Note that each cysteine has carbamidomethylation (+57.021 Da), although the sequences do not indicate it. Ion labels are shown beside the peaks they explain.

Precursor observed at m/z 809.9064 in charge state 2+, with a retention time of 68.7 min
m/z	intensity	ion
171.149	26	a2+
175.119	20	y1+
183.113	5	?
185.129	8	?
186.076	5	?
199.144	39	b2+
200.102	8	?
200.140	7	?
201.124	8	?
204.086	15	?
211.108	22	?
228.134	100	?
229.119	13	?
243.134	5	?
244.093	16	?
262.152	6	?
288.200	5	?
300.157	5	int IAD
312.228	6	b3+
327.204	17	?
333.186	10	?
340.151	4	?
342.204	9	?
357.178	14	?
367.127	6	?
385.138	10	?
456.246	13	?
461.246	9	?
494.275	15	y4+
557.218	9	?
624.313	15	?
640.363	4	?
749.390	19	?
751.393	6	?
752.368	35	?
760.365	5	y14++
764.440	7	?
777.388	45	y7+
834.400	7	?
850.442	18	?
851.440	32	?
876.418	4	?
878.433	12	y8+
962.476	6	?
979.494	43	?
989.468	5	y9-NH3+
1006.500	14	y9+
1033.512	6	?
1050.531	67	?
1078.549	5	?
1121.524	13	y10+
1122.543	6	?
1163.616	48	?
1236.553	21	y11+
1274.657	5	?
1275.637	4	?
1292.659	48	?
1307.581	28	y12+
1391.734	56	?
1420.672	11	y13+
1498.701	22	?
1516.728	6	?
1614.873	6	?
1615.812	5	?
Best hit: VVIADDQTPADTAFR - almost certain
Mods: none
Chemical formula: C70H111N19O25
Explained intensity: 25%
Species: Cupriavidus metallidurans
Precursor neutral mass: 1617.798 Da
Residues the ladder does not order: P9-D11, T12-F14
Likely interfering peptide: VQVELAQVQYQASR, 2+, precursor 809.93. Ions: b2+ 228.134, y2+ 262.152, b3+ 327.204, y3+ 333.186, b4+ 456.246, y4+ 461.246, y5+ 624.313, b6+ 640.363, y6+ 752.368, y7+ 851.440, y8+ 979.494, y9+ 1050.531, y10+ 1163.616, y11+ 1292.659, y12+ 1391.734

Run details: The sample is from Cupriavidus metallidurans CH34. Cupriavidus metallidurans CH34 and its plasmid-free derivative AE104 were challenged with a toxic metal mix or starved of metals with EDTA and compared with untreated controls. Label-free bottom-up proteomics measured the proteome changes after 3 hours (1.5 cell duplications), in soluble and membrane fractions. Experimental condition: medium: Tris-buffered mineral salt medium with sodium gluconate. Digestion protease: trypsin. Instrument = Orbitrap Exploris 480; fragmentation = HCD.